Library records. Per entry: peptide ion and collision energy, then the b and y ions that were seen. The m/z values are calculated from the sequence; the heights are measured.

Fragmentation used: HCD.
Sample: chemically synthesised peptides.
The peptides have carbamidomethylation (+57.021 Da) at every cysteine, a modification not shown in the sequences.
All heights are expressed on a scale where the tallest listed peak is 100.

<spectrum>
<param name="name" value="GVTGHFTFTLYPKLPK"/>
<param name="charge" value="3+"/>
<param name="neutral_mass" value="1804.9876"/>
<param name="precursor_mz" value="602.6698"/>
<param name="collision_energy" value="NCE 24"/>
<mz>147.1128 157.0972 244.1656 258.1448 291.7023 373.2340 429.7760 452.2252 474.7323 531.2744 582.3973 599.2936 604.3579 612.8060 677.8921 745.4607 774.9323 781.9219 825.4561 830.4483 847.4097 858.5447 948.4574 1061.5415 1224.6047</mz>
<intensity>38.8 14.4 19.8 6.7 18.1 15.4 5.7 7.5 6.7 8.2 100.0 19.3 9.1 7.1 9.2 45.8 20.1 18.9 44.0 10.3 19.1 8.7 25.6 23.0 8.1</intensity>
<ion>"y1+" "b2+" "y2+" "b3+" "y5++" "y6++" "y7++" "b5+" "b9++" "b10++" "y5+" "b6+" "y10++" "b11++" "y11++" "y6+" "y13++" "b14++" "y14++" "b15++" "b8+" "y7+" "b9+" "b10+" "b11+"</ion>
</spectrum>

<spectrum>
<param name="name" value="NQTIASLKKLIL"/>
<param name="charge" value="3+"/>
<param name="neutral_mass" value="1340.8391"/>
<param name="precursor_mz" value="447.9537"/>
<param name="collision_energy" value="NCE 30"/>
<mz>132.1019 243.1088 245.1860 344.1565 364.2756 407.7917 443.3102 486.3650 499.8523 549.3375 550.3761 614.4600 727.5440 814.5760 885.6132</mz>
<intensity>48.1 22.9 18.1 3.9 7.1 50.2 100.0 12.9 55.5 3.0 48.1 14.2 8.6 12.7 19.8</intensity>
<ion>"y1+" "b2+" "y2+" "b3+" "y6++" "y7++" "y8++" "y4+" "y9++" "b10++" "y10++" "y5+" "y6+" "y7+" "y8+"</ion>
</spectrum>

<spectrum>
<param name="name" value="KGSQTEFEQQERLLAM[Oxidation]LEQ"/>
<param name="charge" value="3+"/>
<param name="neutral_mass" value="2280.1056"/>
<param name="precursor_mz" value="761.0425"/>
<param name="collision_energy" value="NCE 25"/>
<mz>147.0764 276.1190 389.2031 454.2114 518.2407 536.2385 607.2756 631.3046 724.8419 752.3772 781.3839 837.9259 873.4445 907.4156 946.9622 1003.5042 1068.0255</mz>
<intensity>68.9 12.1 7.2 1.4 1.6 4.7 6.0 2.4 5.2 3.3 8.8 38.9 36.1 2.0 72.3 52.0 100.0</intensity>
<ion>"y1+" "y2+" "y3+" "b8++" "b9++" "y4+" "y5+" "b6+" "b12++" "y12++" "b13++" "b14++" "b15++" "b8+" "b16++" "b17++" "b18++"</ion>
</spectrum>

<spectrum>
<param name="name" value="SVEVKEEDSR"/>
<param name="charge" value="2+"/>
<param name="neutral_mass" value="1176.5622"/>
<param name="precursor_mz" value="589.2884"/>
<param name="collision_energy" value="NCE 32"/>
<mz>175.1190 187.1077 262.1510 316.1503 377.1779 382.1827 415.2187 431.7169 496.2382 506.2205 545.7724 635.2631 672.3563 763.3581 862.4265 916.4258 991.4691 1003.4578</mz>
<intensity>14.8 40.1 100.0 52.4 3.0 12.5 10.3 16.4 22.6 12.0 7.1 42.0 6.3 59.1 34.9 22.4 43.9 2.2</intensity>
<ion>"y1+" "b2+" "y2+" "b3+" "y3+" "y6++" "b4+" "y7++" "y8++" "y4+" "y9++" "y5+" "b6+" "y6+" "y7+" "b8+" "y8+" "b9+"</ion>
</spectrum>

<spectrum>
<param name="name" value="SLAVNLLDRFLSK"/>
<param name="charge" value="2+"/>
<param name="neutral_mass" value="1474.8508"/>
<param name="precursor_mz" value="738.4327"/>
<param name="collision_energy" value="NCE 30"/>
<mz>147.1128 201.1234 234.1448 272.1605 347.2289 371.2289 485.2718 553.3218 598.3559 602.8561 638.3746 650.3984 765.4254 878.5094 991.5935 1105.6365 1129.6365 1242.7205 1329.7526</mz>
<intensity>78.4 100.0 67.5 71.7 7.7 24.7 13.3 18.4 14.6 19.1 59.1 23.6 12.6 31.1 16.4 42.4 13.3 28.0 15.5</intensity>
<ion>"y1+" "b2+" "y2+" "b3+" "y3+" "b4+" "b5+" "y9++" "b6+" "y10++" "y11++" "y5+" "y6+" "y7+" "y8+" "y9+" "b10+" "b11+" "b12+"</ion>
</spectrum>

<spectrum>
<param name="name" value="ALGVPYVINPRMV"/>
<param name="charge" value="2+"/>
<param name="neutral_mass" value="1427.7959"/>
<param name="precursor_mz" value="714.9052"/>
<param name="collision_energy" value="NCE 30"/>
<mz>185.1284 242.1499 341.2183 496.2733 502.2806 544.7997 616.3235 729.4076 828.4760 991.5394 1088.5922</mz>
<intensity>13.8 44.4 12.7 3.2 5.2 27.1 7.5 14.8 10.4 8.1 100.0</intensity>
<ion>"b2+" "b3+" "b4+" "y8++" "y4+" "y9++" "y5+" "y6+" "y7+" "y8+" "y9+"</ion>
</spectrum>

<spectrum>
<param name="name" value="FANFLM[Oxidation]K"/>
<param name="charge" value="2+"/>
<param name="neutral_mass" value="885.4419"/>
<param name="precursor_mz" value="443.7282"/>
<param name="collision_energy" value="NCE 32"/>
<mz>147.1128 219.1128 294.1482 333.1557 407.2323 480.2242 554.3007 668.3436 739.3807</mz>
<intensity>24.0 77.7 100.0 54.7 50.5 3.9 37.2 83.4 70.1</intensity>
<ion>"y1+" "b2+" "y2+" "b3+" "y3+" "b4+" "y4+" "y5+" "y6+"</ion>
</spectrum>

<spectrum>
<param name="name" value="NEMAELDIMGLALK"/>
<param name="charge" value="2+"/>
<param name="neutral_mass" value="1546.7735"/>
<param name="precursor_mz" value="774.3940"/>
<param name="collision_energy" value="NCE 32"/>
<mz>147.1128 244.0928 260.1969 331.2340 375.1333 444.3181 446.1704 501.3395 575.2130 632.3800 688.2971 745.4641 803.3240 860.4910 973.5751 1102.6177 1173.6548 1304.6953</mz>
<intensity>10.6 100.0 9.3 19.2 55.5 7.3 13.6 30.6 6.9 28.0 0.9 22.9 2.4 46.3 43.3 45.0 56.1 32.1</intensity>
<ion>"y1+" "b2+" "y2+" "y3+" "b3+" "y4+" "b4+" "y5+" "b5+" "y6+" "b6+" "y7+" "b7+" "y8+" "y9+" "y10+" "y11+" "y12+"</ion>
</spectrum>

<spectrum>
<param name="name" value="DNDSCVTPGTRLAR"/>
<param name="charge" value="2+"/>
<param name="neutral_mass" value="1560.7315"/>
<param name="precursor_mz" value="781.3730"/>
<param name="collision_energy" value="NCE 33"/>
<mz>175.1190 230.0771 246.1561 345.1041 359.2401 385.7352 432.1361 436.2591 485.7932 515.3412 565.8086 592.1667 609.3246 666.8381 673.4104 691.2352 723.8596 770.4631 792.2828 871.5108 970.5792 1130.6099 1203.5059 1217.6420 1316.5900 1387.6271</mz>
<intensity>17.2 5.3 2.2 6.9 3.7 6.5 5.8 6.1 3.0 1.1 4.6 3.5 100.0 6.0 1.6 2.3 82.5 13.3 2.9 5.1 2.7 1.4 1.0 0.9 1.4 6.5</intensity>
<ion>"y1+" "b2+" "y2+" "b3+" "y3+" "y7++" "b4+" "y8++" "y9++" "y4+" "y10++" "b5+" "y11++" "y12++" "y6+" "b6+" "y13++" "y7+" "b7+" "y8+" "y9+" "y10+" "b11+" "y11+" "b12+" "b13+"</ion>
</spectrum>

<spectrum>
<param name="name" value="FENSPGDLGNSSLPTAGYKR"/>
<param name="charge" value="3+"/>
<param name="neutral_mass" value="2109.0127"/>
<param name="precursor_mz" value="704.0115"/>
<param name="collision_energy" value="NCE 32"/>
<mz>175.1190 262.1530 277.1183 303.2139 396.7218 478.1932 523.2987 594.3358 597.3173 625.8280 682.3701 695.3835 739.8835 768.3943 792.4363 816.9207 905.5203 992.5524 1079.5844 1193.6273 1250.6488</mz>
<intensity>15.5 2.0 4.6 3.4 25.2 8.1 9.1 7.1 3.8 8.2 11.4 11.7 3.1 8.7 100.0 84.7 11.2 11.5 10.0 4.7 13.5</intensity>
<ion>"y1+" "y4++" "b2+" "y2+" "y7++" "b4+" "y4+" "y5+" "y11++" "y12++" "y13++" "y6+" "y14++" "y15++" "y7+" "y16++" "y8+" "y9+" "y10+" "y11+" "y12+"</ion>
</spectrum>

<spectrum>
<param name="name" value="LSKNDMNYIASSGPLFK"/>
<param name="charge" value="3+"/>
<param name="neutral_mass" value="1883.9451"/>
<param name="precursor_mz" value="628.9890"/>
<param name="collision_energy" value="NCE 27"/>
<mz>147.1128 201.1234 294.1812 402.1895 483.7211 504.3181 540.2631 561.3395 648.3715 689.3287 735.4036 803.3716 806.4407 842.9218 886.4378 919.5247 966.4349 1079.5190 1082.5880</mz>
<intensity>15.3 10.2 5.7 3.2 15.6 4.1 3.0 12.3 15.6 3.9 40.7 17.1 100.0 3.0 5.7 13.4 31.8 1.8 2.8</intensity>
<ion>"y1+" "b2+" "y2+" "b7++" "b8++" "y4+" "b9++" "y5+" "y6+" "b6+" "y7+" "b7+" "y8+" "y15++" "y16++" "y9+" "b8+" "b9+" "y10+"</ion>
</spectrum>

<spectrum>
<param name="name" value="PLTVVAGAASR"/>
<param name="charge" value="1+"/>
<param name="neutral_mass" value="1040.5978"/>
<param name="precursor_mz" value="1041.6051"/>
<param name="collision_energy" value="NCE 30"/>
<mz>175.1190 211.1441 312.1918 411.2602 461.2467 510.3286 581.3657 638.3872 709.4243 730.4206 780.4614 831.4683 867.4935</mz>
<intensity>93.2 25.1 93.5 100.0 37.2 90.8 51.5 28.4 50.6 31.4 78.8 29.3 24.9</intensity>
<ion>"y1+" "b2+" "b3+" "b4+" "y5+" "b5+" "b6+" "b7+" "b8+" "y8+" "b9+" "y9+" "b10+"</ion>
</spectrum>

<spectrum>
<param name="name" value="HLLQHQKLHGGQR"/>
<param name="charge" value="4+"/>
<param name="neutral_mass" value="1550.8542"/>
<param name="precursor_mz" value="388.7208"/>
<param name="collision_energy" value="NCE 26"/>
<mz>175.1190 251.1503 277.6433 315.1795 354.1968 379.2209 398.2281 398.2328 417.2205 434.5777 462.2621 472.2724 492.2929 530.7916 554.2794 667.3634</mz>
<intensity>16.3 49.0 28.9 18.8 32.3 100.0 34.3 34.3 92.7 38.7 34.1 62.2 30.3 31.5 38.2 15.2</intensity>
<ion>"y1+" "b2+" "y5++" "b5++" "y9+++" "b9+++" "b10+++" "y7++" "y4+" "y11+++" "y8++" "y12+++" "b4+" "y9++" "y5+" "y6+"</ion>
</spectrum>

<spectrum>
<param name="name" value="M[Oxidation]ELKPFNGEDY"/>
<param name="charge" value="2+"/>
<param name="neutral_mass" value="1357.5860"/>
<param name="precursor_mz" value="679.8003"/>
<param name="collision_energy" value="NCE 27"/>
<mz>182.0812 277.0853 297.1081 390.1693 426.1507 438.7178 467.2286 483.1722 518.2643 531.7499 589.2634 597.2151 615.3171 762.3855 841.3363 876.4284 933.4499 969.4312 1062.4924 1082.5153 1177.5194 1211.5579</mz>
<intensity>47.7 51.4 100.0 71.2 3.1 2.7 7.0 6.5 16.2 21.1 75.2 6.7 1.9 18.4 37.5 22.0 12.5 30.5 50.5 26.1 31.4 4.2</intensity>
<ion>"y1+" "b2+" "y2+" "b3+" "y3+" "b7++" "b8++" "y4+" "b4+" "b9++" "b10++" "y5+" "b5+" "b6+" "y7+" "b7+" "b8+" "y8+" "b9+" "y9+" "b10+" "y10+"</ion>
</spectrum>